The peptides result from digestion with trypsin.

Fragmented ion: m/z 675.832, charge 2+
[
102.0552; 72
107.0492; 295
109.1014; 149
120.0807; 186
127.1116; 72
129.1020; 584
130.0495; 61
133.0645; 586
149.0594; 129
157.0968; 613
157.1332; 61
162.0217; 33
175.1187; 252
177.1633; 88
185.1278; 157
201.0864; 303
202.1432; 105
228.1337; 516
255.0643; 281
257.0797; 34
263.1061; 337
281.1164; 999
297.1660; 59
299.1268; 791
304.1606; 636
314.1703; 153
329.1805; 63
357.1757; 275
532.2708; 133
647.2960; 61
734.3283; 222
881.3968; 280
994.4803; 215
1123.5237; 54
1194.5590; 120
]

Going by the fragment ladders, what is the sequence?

In neutral form, the 2+ precursor at m/z 675.832 has a mass of 1349.649 Da.

The y-ion series, read from the C-terminus, with a start of 19.018 (water plus a proton):
y1 175.1187: +156.1009 = R
y2 304.1606: +129.0419 = E
y4 532.2708: +228.1102 = a gap that may be D + L/I, or E + V, or M + P (this step gives no order)
y5 647.2960: +115.0252 = D
y6 734.3283: +87.0323 = S
y7 881.3968: +147.0685 = F
y8 994.4803: +113.0835 = L/I
y9 1123.5237: +129.0434 = E
y10 1194.5590: +71.0353 = A
From the final y ion to the full peptide (MH+): 156.10 = a gap that may be R, or G + V (this step gives no order)

b-ion ladder, read starting at the N-terminus, from a single proton (1.007):
b? 157.0968: +156.0895 = a gap that may be R, or G + V (this step gives no order)
b? 228.1337: +71.0369 = A
b? 357.1757: +129.0420 = E

These steps get as far as [gap 156.0895]AELFSD[gap 228.1102]ER, leaving the gaps open. Leu and Ile weigh the same, so both are written L.

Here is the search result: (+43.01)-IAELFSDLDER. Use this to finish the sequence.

156.0895 Da is (+43.01)-I, whose residues add up to 156.090.
228.1102 Da is LD, whose residues add up to 228.111.
Whole peptide: calculated 1349.646 Da, measured 1349.649.

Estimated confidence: 0.85
Annotated peaks:
  304.1606 y2
  157.0968 b1
  129.1020 a1
  228.1337 b2
  201.0864 AE internal
  881.3968 y7
  357.1757 b3
  175.1187 y1
  734.3283 y6
  994.4803 y8
  120.0807 F immonium
  314.1703 AEL internal
  532.2708 y4
  1194.5590 y10
  102.0552 E immonium
  329.1805 a3
  647.2960 y5
  1123.5237 y9